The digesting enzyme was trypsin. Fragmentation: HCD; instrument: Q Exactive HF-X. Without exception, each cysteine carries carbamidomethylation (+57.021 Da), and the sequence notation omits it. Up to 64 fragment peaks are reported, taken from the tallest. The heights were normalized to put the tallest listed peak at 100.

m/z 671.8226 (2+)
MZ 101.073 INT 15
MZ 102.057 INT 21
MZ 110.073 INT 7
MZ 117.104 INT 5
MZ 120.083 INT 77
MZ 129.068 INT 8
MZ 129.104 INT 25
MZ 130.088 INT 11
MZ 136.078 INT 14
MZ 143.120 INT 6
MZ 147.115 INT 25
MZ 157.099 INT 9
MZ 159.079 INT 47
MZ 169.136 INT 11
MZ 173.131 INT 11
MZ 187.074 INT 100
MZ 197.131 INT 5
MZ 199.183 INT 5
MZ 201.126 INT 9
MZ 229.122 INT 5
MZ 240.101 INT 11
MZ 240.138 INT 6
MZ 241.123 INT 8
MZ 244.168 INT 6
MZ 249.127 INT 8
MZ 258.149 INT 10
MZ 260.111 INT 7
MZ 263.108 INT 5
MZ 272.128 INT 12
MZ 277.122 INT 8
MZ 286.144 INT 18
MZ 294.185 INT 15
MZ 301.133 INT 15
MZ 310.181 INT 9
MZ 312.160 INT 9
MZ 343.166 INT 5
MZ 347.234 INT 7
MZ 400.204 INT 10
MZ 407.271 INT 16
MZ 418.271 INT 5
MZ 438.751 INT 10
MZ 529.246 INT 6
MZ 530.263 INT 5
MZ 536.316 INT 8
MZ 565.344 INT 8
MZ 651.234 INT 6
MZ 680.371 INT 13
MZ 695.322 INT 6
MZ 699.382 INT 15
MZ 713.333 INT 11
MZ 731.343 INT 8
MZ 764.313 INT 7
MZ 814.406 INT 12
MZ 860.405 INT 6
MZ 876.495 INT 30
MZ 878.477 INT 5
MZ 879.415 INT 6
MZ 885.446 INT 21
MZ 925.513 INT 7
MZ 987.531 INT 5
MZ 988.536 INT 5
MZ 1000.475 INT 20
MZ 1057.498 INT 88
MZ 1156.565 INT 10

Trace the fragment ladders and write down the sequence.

The precursor at m/z 671.8226 with charge 2+ has a neutral mass of 1341.631 Da.

y ions, from the C-terminus, starting at water plus a proton (19.018):
y1 147.115: +128.097 = K
y2 294.185: +147.070 = F
y3 407.271: +113.086 = L/I
y4 536.316: +129.045 = E
y5 699.382: +163.066 = Y
y6 814.406: +115.024 = D
y7 885.446: +71.040 = A
y8 1000.475: +115.029 = D
y9 1057.498: +57.023 = G
y10 1156.565: +99.067 = V
Gap between the last y ion and the whole peptide (MH+): 186.07 = possibly W, or A + D, or E + G

We read the b series from the N-terminus, starting from a proton (1.007):
b? 187.074: +186.067 = possibly W, or A + D, or E + G
b? 286.144: +99.070 = V
b? 343.166: +57.022 = G

These singly charged ions give only part of the sequence: [gap 186.067]VGDADYELFK. Leu and Ile weigh the same, so both are written L.

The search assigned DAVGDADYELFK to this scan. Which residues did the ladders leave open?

Gap 186.067 -> DA (186.064)
Calculated mass 1341.609 Da; observed 1341.631 Da.

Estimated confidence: 99%
Fragment matches:
102.057  imm E
120.083  imm F
129.104  y1-H2O
130.088  y1-NH3
136.078  imm Y
147.115  y1
157.099  internal-VG
159.079  a2
187.074  b2
258.149  a3
272.128  internal-VGD
286.144  b3
294.185  y2
343.166  b4
407.271  y3
536.316  y4
699.382  y5
814.406  y6
885.446  y7
1000.475  y8
1057.498  y9
1156.565  y10
Probable second peptide in the scan: YHVETTFEQPVDFASIK (3+), giving b2 301.133, y3 347.234, b3 400.204, y4 418.271, b4 529.246, y5 565.344, y6 680.371, b6 731.343, y8 876.495